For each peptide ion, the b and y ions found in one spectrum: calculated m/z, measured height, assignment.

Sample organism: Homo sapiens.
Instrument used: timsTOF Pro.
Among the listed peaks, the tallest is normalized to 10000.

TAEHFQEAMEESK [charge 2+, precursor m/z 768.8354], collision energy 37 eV
mass = 234.145 | ab = 8877 | id = y2
mass = 363.187 | ab = 3083 | id = y3
mass = 439.194 | ab = 10000 | id = b4
mass = 492.230 | ab = 5513 | id = y4
mass = 586.262 | ab = 4485 | id = b5
mass = 623.271 | ab = 6450 | id = y5
mass = 694.308 | ab = 2056 | id = y6
mass = 714.321 | ab = 3457 | id = b6
mass = 823.350 | ab = 4673 | id = y7
mass = 843.363 | ab = 4580 | id = b7
mass = 914.400 | ab = 3179 | id = b8
mass = 951.409 | ab = 4111 | id = y8
mass = 1045.441 | ab = 4299 | id = b9
mass = 1098.477 | ab = 3457 | id = y9
mass = 1174.483 | ab = 4019 | id = b10
mass = 1235.536 | ab = 2991 | id = y10
mass = 1303.526 | ab = 2150 | id = b11

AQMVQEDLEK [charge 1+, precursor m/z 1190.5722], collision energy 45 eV
mass = 331.143 | ab = 9824 | id = b3
mass = 430.212 | ab = 8945 | id = b4
mass = 504.266 | ab = 9824 | id = y4
mass = 558.270 | ab = 3860 | id = b5
mass = 633.309 | ab = 2106 | id = y5
mass = 687.313 | ab = 10000 | id = b6
mass = 761.368 | ab = 1930 | id = y6
mass = 802.340 | ab = 9473 | id = b7
mass = 860.436 | ab = 4912 | id = y7
mass = 915.424 | ab = 4211 | id = b8
mass = 1044.467 | ab = 1754 | id = b9

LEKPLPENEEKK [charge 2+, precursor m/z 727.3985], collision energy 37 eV
mass = 243.134 | ab = 10000 | id = b2
mass = 371.229 | ab = 1351 | id = b3
mass = 404.250 | ab = 9053 | id = y3
mass = 873.431 | ab = 5269 | id = y7
mass = 1083.568 | ab = 3379 | id = y9

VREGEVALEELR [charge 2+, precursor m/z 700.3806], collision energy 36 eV
mass = 288.203 | ab = 4783 | id = y2
mass = 571.283 | ab = 4565 | id = b5
mass = 659.372 | ab = 7393 | id = y5
mass = 670.352 | ab = 10000 | id = b6
mass = 730.409 | ab = 7280 | id = y6
mass = 741.389 | ab = 1305 | id = b7
mass = 829.478 | ab = 5327 | id = y7
mass = 854.473 | ab = 5435 | id = b8
mass = 983.516 | ab = 1196 | id = b9
mass = 1112.558 | ab = 3696 | id = b10
mass = 1144.584 | ab = 1087 | id = y10

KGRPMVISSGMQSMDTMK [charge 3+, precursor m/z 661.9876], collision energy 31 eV
mass = 278.153 | ab = 3838 | id = y2
mass = 285.663 | ab = 2791 | id = b5^2+
mass = 335.197 | ab = 7383 | id = b6^2+
mass = 342.225 | ab = 2384 | id = b3
mass = 379.201 | ab = 3721 | id = y3
mass = 391.739 | ab = 4187 | id = b7^2+
mass = 420.683 | ab = 3721 | id = y7^2+
mass = 435.255 | ab = 5059 | id = b8^2+
mass = 478.771 | ab = 3838 | id = b9^2+
mass = 494.228 | ab = 3547 | id = y4
mass = 507.282 | ab = 8198 | id = b10^2+
mass = 558.230 | ab = 5464 | id = y10^2+
mass = 570.318 | ab = 4534 | id = b5
mass = 572.802 | ab = 2500 | id = b11^2+
mass = 601.746 | ab = 5815 | id = y11^2+
mass = 625.268 | ab = 2441 | id = y5
mass = 636.831 | ab = 3430 | id = b12^2+
mass = 658.288 | ab = 2791 | id = y12^2+
mass = 669.386 | ab = 10000 | id = b6
mass = 680.347 | ab = 2791 | id = b13^2+
mass = 712.300 | ab = 6279 | id = y6
mass = 782.471 | ab = 4827 | id = b7
mass = 803.381 | ab = 2267 | id = b15^2+
mass = 840.359 | ab = 4592 | id = y7
mass = 853.905 | ab = 1686 | id = b16^2+
mass = 869.503 | ab = 1628 | id = b8
mass = 928.430 | ab = 1454 | id = y17^2+
mass = 956.535 | ab = 3489 | id = b9
mass = 971.399 | ab = 698 | id = y8
mass = 1013.556 | ab = 1802 | id = b10
mass = 1028.421 | ab = 2617 | id = y9
mass = 1115.453 | ab = 640 | id = y10
mass = 1144.597 | ab = 3140 | id = b11
mass = 1202.485 | ab = 3022 | id = y11

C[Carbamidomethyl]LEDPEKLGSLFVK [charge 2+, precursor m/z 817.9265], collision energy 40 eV
mass = 274.122 | ab = 3386 | id = b2
mass = 393.250 | ab = 1613 | id = y3
mass = 518.192 | ab = 1774 | id = b4
mass = 615.244 | ab = 4517 | id = b5
mass = 744.287 | ab = 10000 | id = b6
mass = 872.382 | ab = 6128 | id = b7
mass = 985.466 | ab = 8066 | id = b8
mass = 1020.609 | ab = 1613 | id = y9
mass = 1389.672 | ab = 6772 | id = b12

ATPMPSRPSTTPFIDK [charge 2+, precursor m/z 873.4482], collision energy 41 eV
mass = 262.140 | ab = 6450 | id = y2
mass = 270.145 | ab = 2903 | id = b3
mass = 375.224 | ab = 6987 | id = y3
mass = 401.185 | ab = 5698 | id = b4
mass = 498.238 | ab = 1075 | id = b5
mass = 522.292 | ab = 7744 | id = y4
mass = 585.270 | ab = 3655 | id = b6
mass = 619.345 | ab = 4731 | id = y5
mass = 720.393 | ab = 7959 | id = y6
mass = 741.371 | ab = 5054 | id = b7
mass = 838.424 | ab = 10000 | id = b8
mass = 908.472 | ab = 5054 | id = y8
mass = 925.456 | ab = 1183 | id = b9
mass = 1005.525 | ab = 3547 | id = y9
mass = 1127.551 | ab = 5806 | id = b11
mass = 1345.711 | ab = 5591 | id = y12
mass = 1371.673 | ab = 2473 | id = b13
mass = 1484.757 | ab = 2581 | id = b14

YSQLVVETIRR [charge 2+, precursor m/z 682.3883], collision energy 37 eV
mass = 251.103 | ab = 1528 | id = b2
mass = 331.220 | ab = 5415 | id = y2
mass = 379.161 | ab = 1805 | id = b3
mass = 444.304 | ab = 764 | id = y3
mass = 492.245 | ab = 3125 | id = b4
mass = 545.352 | ab = 4722 | id = y4
mass = 591.314 | ab = 2917 | id = b5
mass = 674.394 | ab = 10000 | id = y5
mass = 773.463 | ab = 3057 | id = y6
mass = 872.531 | ab = 3889 | id = y7
mass = 985.615 | ab = 764 | id = y8
mass = 1033.556 | ab = 2500 | id = b9
mass = 1113.674 | ab = 2639 | id = y9
mass = 1189.658 | ab = 1736 | id = b10

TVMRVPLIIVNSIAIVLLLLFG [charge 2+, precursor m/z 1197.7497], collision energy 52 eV
mass = 336.192 | ab = 5796 | id = y3
mass = 562.360 | ab = 1136 | id = y5
mass = 587.333 | ab = 10000 | id = b5
mass = 675.444 | ab = 2615 | id = y6
mass = 910.554 | ab = 5454 | id = b8
mass = 1023.638 | ab = 4431 | id = b9

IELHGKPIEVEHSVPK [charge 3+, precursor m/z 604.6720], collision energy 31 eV
mass = 243.134 | ab = 5659 | id = b2
mass = 244.166 | ab = 4014 | id = y2
mass = 343.234 | ab = 1974 | id = y3
mass = 356.218 | ab = 3882 | id = b3
mass = 388.227 | ab = 4802 | id = b7^2+
mass = 430.266 | ab = 2172 | id = y4
mass = 444.769 | ab = 3618 | id = b8^2+
mass = 462.743 | ab = 1448 | id = y8^2+
mass = 493.277 | ab = 2632 | id = b4
mass = 509.290 | ab = 3486 | id = b9^2+
mass = 550.298 | ab = 855 | id = b5
mass = 567.325 | ab = 3948 | id = y5
mass = 567.811 | ab = 2566 | id = y10^2+
mass = 660.370 | ab = 2368 | id = y12^2+
mass = 678.393 | ab = 4539 | id = b6
mass = 691.875 | ab = 10000 | id = b12^2+
mass = 696.367 | ab = 3486 | id = y6
mass = 728.899 | ab = 5264 | id = y13^2+
mass = 735.391 | ab = 4670 | id = b13^2+
mass = 784.925 | ab = 3157 | id = b14^2+
mass = 785.441 | ab = 3027 | id = y14^2+
mass = 795.436 | ab = 1578 | id = y7
mass = 888.530 | ab = 2896 | id = b8
mass = 924.479 | ab = 1842 | id = y8
mass = 1017.573 | ab = 2764 | id = b9
mass = 1037.563 | ab = 1578 | id = y9
mass = 1134.615 | ab = 1644 | id = y10
mass = 1245.684 | ab = 2368 | id = b11

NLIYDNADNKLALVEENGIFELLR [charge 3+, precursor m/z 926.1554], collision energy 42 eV
mass = 228.134 | ab = 7178 | id = b2
mass = 341.218 | ab = 7295 | id = b3
mass = 401.287 | ab = 4470 | id = y3
mass = 504.282 | ab = 4236 | id = b4
mass = 530.330 | ab = 5649 | id = y4
mass = 581.280 | ab = 10000 | id = b10^2+
mass = 619.309 | ab = 4824 | id = b5
mass = 637.822 | ab = 4707 | id = b11^2+
mass = 673.341 | ab = 4470 | id = b12^2+
mass = 677.398 | ab = 4470 | id = y5
mass = 716.396 | ab = 6470 | id = y12^2+
mass = 733.352 | ab = 3176 | id = b6
mass = 779.417 | ab = 5059 | id = b14^2+
mass = 790.482 | ab = 3059 | id = y6
mass = 804.389 | ab = 3999 | id = b7
mass = 843.938 | ab = 8354 | id = b15^2+
mass = 847.504 | ab = 3647 | id = y7
mass = 919.416 | ab = 4941 | id = b8
mass = 929.525 | ab = 5176 | id = y16^2+
mass = 961.547 | ab = 6353 | id = y8
mass = 987.039 | ab = 2705 | id = y17^2+
mass = 993.992 | ab = 3999 | id = b18^2+
mass = 1022.557 | ab = 7178 | id = y18^2+
mass = 1050.534 | ab = 4707 | id = b19^2+
mass = 1079.579 | ab = 6943 | id = y19^2+
mass = 1090.589 | ab = 5176 | id = y9
mass = 1218.624 | ab = 5649 | id = y21^2+
mass = 1219.632 | ab = 2825 | id = y10
mass = 1275.166 | ab = 4119 | id = y22^2+
mass = 1318.700 | ab = 1177 | id = y11
mass = 1345.675 | ab = 3882 | id = b12
mass = 1431.784 | ab = 1177 | id = y12
mass = 1502.821 | ab = 4236 | id = y13
mass = 1557.827 | ab = 4941 | id = b14